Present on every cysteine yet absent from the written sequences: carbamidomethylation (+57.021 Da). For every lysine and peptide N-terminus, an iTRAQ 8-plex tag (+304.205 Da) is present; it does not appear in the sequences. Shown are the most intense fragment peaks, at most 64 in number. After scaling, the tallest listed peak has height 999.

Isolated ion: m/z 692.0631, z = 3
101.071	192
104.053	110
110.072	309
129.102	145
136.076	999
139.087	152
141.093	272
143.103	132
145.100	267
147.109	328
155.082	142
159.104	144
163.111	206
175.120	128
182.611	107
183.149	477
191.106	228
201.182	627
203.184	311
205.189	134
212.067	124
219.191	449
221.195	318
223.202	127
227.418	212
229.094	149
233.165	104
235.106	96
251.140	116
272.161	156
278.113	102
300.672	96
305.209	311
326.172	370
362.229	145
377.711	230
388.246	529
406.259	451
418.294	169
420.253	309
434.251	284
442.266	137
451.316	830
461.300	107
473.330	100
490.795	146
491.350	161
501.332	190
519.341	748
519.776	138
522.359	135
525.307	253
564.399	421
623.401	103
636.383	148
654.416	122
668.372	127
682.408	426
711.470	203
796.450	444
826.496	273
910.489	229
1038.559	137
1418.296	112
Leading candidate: TLYNNQPIDFLK, 99%
Chemical formula: C82[13C]14H152N22[15N]2O26; Share of listed intensity explained: 41%; Residues whose order the peaks leave open: P7-I8
Fragment matches: y1 (451.316); y2 (564.399); y3 (711.470); y4 (826.496); b1 (406.259); b2 (519.341); b3 (682.408); b4 (796.450); b5 (910.489); b6 (1038.559); b2-H2O (501.332); a2 (491.350); a3 (654.416); int(PID) (326.172); Imm-Q (101.071); Imm-Y (136.076); intact tag (305.209)

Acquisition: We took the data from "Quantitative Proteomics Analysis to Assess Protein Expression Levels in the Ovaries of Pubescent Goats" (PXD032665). Organism of origin: Capra hircus. Recorded for this sample: strain: Anhui white goat; material: ovary; itraq mix: prepubertal and pubertal ovaries. Peptides were generated by digestion with trypsin. The instrument was Q Exactive HF.